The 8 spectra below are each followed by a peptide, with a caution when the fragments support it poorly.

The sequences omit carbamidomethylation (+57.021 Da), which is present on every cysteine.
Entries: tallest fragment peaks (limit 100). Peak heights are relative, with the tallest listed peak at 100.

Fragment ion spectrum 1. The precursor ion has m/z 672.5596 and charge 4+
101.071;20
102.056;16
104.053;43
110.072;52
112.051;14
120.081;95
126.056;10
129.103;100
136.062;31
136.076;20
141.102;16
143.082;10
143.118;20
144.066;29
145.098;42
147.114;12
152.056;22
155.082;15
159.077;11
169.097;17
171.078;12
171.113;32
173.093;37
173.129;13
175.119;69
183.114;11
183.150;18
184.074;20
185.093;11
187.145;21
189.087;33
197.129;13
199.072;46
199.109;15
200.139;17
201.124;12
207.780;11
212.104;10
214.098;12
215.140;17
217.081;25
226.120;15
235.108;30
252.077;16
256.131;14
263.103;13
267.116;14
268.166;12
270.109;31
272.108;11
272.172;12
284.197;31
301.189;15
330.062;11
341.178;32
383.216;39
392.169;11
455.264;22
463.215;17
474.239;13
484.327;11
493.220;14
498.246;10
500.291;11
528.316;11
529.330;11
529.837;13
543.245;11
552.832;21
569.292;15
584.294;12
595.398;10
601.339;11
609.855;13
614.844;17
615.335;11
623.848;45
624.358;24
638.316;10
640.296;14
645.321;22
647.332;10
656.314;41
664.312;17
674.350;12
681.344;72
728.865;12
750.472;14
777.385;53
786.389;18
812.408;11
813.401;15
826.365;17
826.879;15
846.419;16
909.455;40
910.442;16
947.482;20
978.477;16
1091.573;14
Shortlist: {"DTATATLASMAPPMHIS[+79.9663]PGVSADAHR with an M+2 precursor": "fairly high, 90%"}
Fragment annotation:
mz,ion
104.05,imm. M
110.07,imm. H
175.12,y1
189.09,a2
199.07,b2-H2O
217.08,b2
270.11,b3-H2O
383.22,y3
463.22,internal PPMH
498.25,y4
543.25,b6-H2O
656.31,y6
728.87,y14-H3PO4++
777.39,y15-H3PO4++
812.41,y8
826.37,y15++
909.46,y9
978.48,y10-H3PO4
1091.57,y11-H3PO4

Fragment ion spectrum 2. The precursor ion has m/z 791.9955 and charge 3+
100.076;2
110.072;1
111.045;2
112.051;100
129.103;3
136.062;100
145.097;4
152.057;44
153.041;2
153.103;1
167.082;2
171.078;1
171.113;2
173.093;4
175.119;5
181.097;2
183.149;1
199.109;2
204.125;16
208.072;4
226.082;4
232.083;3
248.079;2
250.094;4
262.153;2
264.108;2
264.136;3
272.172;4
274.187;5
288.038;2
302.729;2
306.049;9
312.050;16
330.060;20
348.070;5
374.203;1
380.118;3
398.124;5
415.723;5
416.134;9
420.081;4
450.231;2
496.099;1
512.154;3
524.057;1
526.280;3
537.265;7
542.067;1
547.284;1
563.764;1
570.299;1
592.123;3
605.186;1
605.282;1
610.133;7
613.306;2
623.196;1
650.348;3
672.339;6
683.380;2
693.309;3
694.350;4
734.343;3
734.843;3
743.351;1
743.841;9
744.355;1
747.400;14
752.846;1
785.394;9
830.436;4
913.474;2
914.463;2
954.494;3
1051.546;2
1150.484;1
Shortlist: {"ATNTGRTT[+79.9663]PS[+79.9663]TPTT[+79.9663]PLSSTSR": "medium, 65%", "ATNTGRTT[+79.9663]PST[+79.9663]PT[+79.9663]TPLSSTSR": "very low, 10%", "ATNTGRTT[+79.9663]PSTPT[+79.9663]T[+79.9663]PLSSTSR": "very low, 10%"}
Fragment annotation, taking the likeliest candidate:
mz,ion
145.10,a2
173.09,b2
175.12,y1
262.15,y2
374.20,y7++
415.72,y8-H3PO4++
450.23,y4
537.27,y5
563.76,y10++
605.28,y11-H2O++
650.35,y6
747.40,y7
785.39,b8-H3PO4
830.44,y8-H3PO4
1150.48,b11-H3PO4

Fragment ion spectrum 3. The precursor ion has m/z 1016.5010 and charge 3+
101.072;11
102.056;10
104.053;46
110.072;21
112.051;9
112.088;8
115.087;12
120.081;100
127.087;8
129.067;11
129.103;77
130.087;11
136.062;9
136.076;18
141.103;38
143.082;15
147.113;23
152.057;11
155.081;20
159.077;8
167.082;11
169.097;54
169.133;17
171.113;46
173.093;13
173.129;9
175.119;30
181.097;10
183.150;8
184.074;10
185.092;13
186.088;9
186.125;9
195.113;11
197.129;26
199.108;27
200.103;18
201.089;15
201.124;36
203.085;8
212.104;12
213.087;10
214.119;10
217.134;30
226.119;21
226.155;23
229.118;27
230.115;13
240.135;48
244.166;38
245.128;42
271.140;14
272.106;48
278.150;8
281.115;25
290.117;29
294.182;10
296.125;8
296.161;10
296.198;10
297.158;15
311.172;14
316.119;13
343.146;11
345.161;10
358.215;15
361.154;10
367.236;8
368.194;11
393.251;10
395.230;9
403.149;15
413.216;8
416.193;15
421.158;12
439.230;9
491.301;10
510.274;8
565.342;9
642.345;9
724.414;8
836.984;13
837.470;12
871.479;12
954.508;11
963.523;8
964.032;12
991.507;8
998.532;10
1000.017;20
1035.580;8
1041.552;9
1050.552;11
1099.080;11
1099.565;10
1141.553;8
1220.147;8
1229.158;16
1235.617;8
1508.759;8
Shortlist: {"ASMMAPFLSSPSS[+79.9663]PEPAPVRPLTENKPK with an M+1 precursor": "medium, 70%", "ASMMAPFLSSPSSPEPAPVRPLT[+79.9663]ENKPK with an M+1 precursor": "very low, 10%", "ASMMAPFLSSPS[+79.9663]SPEPAPVRPLTENKPK with an M+1 precursor": "very low, 5%"}
Fragment annotation, taking the likeliest candidate:
mz,ion
102.06,imm. E
104.05,imm. M
112.09,imm. R-NH3
120.08,imm. F
129.10,y1-H2O
130.09,y1-NH3
147.11,y1
159.08,b2
226.16,y2-H2O
244.17,y2
272.11,b3-H2O
290.12,b3
358.22,internal PFL
403.15,b4-H2O
421.16,b4
871.48,y16-H3PO4++
963.52,y18-H3PO4++
964.03,y18-H3PO4++ isotope
1050.55,y20-H3PO4++
1229.16,y23-H3PO4++

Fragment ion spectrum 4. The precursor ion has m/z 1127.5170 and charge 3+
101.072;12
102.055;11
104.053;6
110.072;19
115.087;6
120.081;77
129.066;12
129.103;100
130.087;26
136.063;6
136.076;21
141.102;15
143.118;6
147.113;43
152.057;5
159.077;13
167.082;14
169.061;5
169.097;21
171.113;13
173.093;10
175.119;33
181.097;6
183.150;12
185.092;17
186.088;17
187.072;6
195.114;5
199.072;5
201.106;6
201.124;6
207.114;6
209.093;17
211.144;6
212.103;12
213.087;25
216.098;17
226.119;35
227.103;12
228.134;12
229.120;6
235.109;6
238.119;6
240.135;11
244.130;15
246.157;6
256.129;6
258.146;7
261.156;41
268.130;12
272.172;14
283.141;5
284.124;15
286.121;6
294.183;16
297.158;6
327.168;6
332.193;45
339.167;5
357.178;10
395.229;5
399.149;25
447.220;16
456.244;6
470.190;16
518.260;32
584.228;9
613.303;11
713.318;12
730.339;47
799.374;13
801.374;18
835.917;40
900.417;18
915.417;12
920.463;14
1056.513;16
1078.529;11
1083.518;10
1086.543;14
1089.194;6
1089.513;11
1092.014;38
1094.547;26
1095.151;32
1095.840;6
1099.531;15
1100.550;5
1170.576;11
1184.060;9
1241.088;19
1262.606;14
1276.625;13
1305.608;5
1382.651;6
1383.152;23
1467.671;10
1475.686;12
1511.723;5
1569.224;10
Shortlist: {"FSSQLSNRPS[+79.9663]AERLDYFSDAINAPDADANK with an M+1 precursor": "low, 40%", "FSSQLSNRPSAERLDYFS[+79.9663]DAINAPDADANK with an M+1 precursor": "very low, 25%", "FSS[+79.9663]QLSNRPSAERLDYFSDAINAPDADANK with an M+1 precursor": "very low, 15%", "FSSQLS[+79.9663]NRPSAERLDYFSDAINAPDADANK with an M+1 precursor": "very low, 5%"}
Fragment annotation, taking the likeliest candidate:
mz,ion
101.07,imm. Q
102.06,imm. E
120.08,imm. F
129.10,y1-H2O
130.09,y1-NH3
136.08,imm. Y
147.11,y1
207.11,a2
235.11,b2
244.13,y2-NH3
261.16,y2
283.14,internal NAP
284.12,internal APD
332.19,y3
399.15,internal PDAD
447.22,y4
470.19,internal PDADA
518.26,y5
584.23,internal PDADAN
713.32,y7-NH3
730.34,y7
801.37,y8
835.92,b15-H3PO4++
915.42,y9
920.46,b8
1086.54,b10-H3PO4
1089.51,y20-H2O++
1092.01,b19-H3PO4++
1099.53,y11
1241.09,b22-H3PO4++
1382.65,b25-H3PO4++
1383.15,b25-H3PO4++ isotope
1475.69,b27-H3PO4++

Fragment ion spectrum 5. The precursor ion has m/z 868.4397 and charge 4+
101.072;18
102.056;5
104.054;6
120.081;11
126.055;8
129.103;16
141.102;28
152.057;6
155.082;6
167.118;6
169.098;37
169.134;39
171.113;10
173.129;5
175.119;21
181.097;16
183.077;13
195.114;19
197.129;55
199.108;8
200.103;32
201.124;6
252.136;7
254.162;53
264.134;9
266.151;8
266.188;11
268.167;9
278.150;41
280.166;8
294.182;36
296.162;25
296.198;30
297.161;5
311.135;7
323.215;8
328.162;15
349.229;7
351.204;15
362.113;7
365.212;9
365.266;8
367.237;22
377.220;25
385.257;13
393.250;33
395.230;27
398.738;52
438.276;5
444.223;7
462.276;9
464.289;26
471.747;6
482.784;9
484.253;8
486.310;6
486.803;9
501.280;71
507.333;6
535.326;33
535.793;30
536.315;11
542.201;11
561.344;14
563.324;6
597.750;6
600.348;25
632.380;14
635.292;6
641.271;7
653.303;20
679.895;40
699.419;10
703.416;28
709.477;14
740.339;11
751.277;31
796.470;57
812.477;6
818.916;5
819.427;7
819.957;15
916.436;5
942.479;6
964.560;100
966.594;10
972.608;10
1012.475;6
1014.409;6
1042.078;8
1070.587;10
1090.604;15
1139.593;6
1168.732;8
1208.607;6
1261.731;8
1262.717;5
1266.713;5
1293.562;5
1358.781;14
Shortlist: {"RPS[+79.9663]SENPPS[+79.9663]PTVPAPPVVAAPPTVPAPVVPASAR with an M+1 precursor": "low, 45%", "RPSS[+79.9663]ENPPS[+79.9663]PTVPAPPVVAAPPTVPAPVVPASAR with an M+1 precursor": "low, 40%"}
Fragment annotation, taking the likeliest candidate:
mz,ion
102.06,imm. E
175.12,y1
254.16,b2
266.15,internal PAP
268.17,internal VPA
278.15,internal PPT-H2O
294.18,internal PPV
296.16,internal PPT
296.20,internal PVV
362.11,internal PPS[+79.9663]
367.24,internal PVVA
393.25,internal PPVV
395.23,internal PTVP
398.74,y8++
462.28,internal PAPPV
464.29,internal PPVVA
482.78,y10++
484.25,y5-NH3
501.28,y5
535.33,internal PPVVAA
561.34,internal PAPPVV
563.32,internal PTVPAP
600.35,y6
653.30,b6-H3PO4
679.90,y14++
699.42,y7
740.34,b14-H3PO4++
751.28,b6
796.47,y8
964.56,y10
1014.41,b9-H3PO4
1261.73,y13
1262.72,y27-H3PO4++
1358.78,y14

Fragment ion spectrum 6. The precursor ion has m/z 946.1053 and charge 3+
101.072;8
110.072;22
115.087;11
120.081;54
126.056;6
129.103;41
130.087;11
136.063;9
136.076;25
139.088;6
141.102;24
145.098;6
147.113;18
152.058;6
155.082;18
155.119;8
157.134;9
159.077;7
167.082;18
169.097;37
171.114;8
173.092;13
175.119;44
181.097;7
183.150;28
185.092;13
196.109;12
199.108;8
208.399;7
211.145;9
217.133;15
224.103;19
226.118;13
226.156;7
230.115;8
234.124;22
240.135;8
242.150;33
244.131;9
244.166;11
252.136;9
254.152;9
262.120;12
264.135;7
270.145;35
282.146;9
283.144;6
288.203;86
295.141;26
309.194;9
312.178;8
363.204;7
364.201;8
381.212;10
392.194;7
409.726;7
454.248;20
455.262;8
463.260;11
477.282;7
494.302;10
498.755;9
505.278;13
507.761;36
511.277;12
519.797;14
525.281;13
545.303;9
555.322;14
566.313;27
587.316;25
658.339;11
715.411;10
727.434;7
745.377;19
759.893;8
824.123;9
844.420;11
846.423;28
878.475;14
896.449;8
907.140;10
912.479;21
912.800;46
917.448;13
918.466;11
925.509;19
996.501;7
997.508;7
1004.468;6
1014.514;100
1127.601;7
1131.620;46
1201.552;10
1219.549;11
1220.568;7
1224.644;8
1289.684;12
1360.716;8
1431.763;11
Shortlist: {"IS[+79.9663]DMKFINEDDQALLMTGSSDGVIR with an M+1 precursor": "very low, 20%", "ISDMKFINEDDQALLMT[+79.9663]GSSDGVIR with an M+1 precursor": "very low, 10%", "MS[+79.9663]AIDEDDSWLRRQQPNAAPTGGLK": "very low, 5%"}
Fragment annotation, taking the likeliest candidate:
mz,ion
101.07,imm. Q
120.08,imm. F
175.12,y1
288.20,y2
1004.47,y10-H2O

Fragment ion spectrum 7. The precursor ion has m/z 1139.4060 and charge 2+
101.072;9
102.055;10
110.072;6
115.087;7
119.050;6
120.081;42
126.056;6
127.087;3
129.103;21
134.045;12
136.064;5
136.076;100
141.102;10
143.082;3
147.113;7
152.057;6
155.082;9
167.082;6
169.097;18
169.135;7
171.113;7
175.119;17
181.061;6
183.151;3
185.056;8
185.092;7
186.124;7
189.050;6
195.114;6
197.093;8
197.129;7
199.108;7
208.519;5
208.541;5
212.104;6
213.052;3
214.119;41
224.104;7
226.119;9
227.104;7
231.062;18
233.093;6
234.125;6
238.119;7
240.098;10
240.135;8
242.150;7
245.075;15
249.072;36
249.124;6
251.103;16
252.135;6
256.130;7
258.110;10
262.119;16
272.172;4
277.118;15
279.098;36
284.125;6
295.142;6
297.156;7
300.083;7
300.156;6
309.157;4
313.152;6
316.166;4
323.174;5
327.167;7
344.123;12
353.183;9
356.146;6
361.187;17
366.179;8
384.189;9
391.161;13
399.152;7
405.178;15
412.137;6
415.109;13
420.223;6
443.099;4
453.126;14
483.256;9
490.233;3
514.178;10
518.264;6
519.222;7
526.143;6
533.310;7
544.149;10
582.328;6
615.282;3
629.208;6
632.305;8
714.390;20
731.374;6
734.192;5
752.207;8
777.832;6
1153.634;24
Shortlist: {"T[+79.9663]M[+15.9949]TAQTGEAGASS[+79.9663]DNDGSRSSA with an M+1 precursor": "very low, 10%", "T[+79.9663]M[+15.9949]TAQTGEAGASSDNDGS[+79.9663]RSSA with an M+1 precursor": "very low, 10%", "T[+79.9663]M[+15.9949]TAQTGEAGAS[+79.9663]SDNDGSRSSA with an M+1 precursor": "very low, 5%"}
Fragment annotation, taking the likeliest candidate:
mz,ion
101.07,imm. Q
102.06,imm. E
420.22,y4
490.23,y5-NH3
629.21,b5

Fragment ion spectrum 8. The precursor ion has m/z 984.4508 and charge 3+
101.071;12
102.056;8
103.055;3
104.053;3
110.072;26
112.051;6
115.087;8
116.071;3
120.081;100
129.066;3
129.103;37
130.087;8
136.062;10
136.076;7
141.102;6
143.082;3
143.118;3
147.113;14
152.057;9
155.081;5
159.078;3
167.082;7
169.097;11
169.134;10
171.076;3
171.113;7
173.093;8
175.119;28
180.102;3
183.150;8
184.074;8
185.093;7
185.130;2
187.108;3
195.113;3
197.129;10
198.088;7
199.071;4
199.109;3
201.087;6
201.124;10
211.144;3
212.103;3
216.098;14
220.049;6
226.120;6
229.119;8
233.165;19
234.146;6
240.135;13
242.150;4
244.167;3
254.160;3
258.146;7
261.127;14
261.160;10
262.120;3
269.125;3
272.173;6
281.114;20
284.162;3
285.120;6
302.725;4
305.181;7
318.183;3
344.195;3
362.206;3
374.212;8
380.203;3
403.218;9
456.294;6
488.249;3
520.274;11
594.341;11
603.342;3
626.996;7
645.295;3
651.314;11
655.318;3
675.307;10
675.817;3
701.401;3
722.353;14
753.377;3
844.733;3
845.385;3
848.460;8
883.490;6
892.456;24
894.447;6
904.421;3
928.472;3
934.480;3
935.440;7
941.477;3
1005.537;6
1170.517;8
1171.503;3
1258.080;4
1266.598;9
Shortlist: {"LFTSGSFSSSQSQSQS[+79.9663]AFIGLAMSQASK with an M+2 precursor": "very low, 30%", "LFTSGS[+79.9663]FSSSQSQSQSAFIGLAMSQASK with an M+2 precursor": "very low, 10%", "LFTS[+79.9663]GSFSSSQSQSQSAFIGLAMSQASK with an M+2 precursor": "very low, 10%", "LFTSGSFSSSQSQS[+79.9663]QSAFIGLAMSQASK with an M+2 precursor": "very low, 10%"}
Fragment annotation, taking the likeliest candidate:
mz,ion
101.07,imm. Q
104.05,imm. M
120.08,imm. F
129.10,y1-H2O
130.09,y1-NH3
147.11,y1
233.17,a2
234.15,y2
242.15,internal GLA
261.16,b2
305.18,y3
318.18,internal FIG
344.20,b3-H2O
362.21,b3
488.25,b5-H2O
520.27,y5
651.31,y6
722.35,y7
892.46,y9
1005.54,y10
1170.52,y22-NH3++

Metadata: The sample is from Neurospora crassa. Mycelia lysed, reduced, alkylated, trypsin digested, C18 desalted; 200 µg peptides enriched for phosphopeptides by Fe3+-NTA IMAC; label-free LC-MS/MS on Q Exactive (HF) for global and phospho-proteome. Digestion was done with trypsin.